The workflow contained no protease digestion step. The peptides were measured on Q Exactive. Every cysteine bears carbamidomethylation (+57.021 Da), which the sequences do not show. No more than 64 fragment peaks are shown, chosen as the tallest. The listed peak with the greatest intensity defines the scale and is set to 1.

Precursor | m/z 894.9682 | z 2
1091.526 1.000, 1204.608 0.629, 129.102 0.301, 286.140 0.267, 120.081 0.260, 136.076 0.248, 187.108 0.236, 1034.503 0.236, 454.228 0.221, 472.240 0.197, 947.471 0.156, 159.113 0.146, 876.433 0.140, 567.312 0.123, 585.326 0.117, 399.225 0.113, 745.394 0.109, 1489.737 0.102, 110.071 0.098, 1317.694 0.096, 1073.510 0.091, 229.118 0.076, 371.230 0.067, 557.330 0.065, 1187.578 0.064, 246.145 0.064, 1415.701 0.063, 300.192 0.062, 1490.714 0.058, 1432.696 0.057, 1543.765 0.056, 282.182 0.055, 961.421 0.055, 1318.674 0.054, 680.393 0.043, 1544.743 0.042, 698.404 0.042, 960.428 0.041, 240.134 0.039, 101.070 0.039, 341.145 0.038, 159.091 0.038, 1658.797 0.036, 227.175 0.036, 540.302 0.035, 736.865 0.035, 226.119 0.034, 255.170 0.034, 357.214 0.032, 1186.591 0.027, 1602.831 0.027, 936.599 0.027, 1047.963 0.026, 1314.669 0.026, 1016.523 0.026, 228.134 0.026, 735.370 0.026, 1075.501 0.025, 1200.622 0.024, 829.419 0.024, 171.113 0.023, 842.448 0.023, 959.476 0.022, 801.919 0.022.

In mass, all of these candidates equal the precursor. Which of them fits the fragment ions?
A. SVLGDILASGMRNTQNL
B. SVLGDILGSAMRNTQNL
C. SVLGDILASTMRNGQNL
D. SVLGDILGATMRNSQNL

Pick B, SVLGDILGSAMRNTQNL.

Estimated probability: 99%
Assignments:
101.07: imm(Q)
159.11: a2
171.11: int(LG)
187.11: b2
227.18: int(IL)
228.13: y2-18
229.12: y2-17
246.15: y2
282.18: b3-18
286.14: int(LGD)
300.19: b3
357.21: b4
371.23: int(ILGS)
399.23: int(LGDI)
454.23: b5-18
472.24: b5
557.33: a6
567.31: b6-18
585.33: b6
680.39: b7-18
698.40: b7
736.87: y14-17^2
745.39: y6
801.92: y15^2
829.42: b16^2
842.45: b9
876.43: y7
947.47: y8
1034.50: y9
1073.51: y10-18
1091.53: y10
1186.59: y11-18
1187.58: y11-17
1200.62: b12
1204.61: y11
1314.67: b13
1317.69: y12
1415.70: y13-17
1489.74: y14
1543.77: b15
1602.83: y15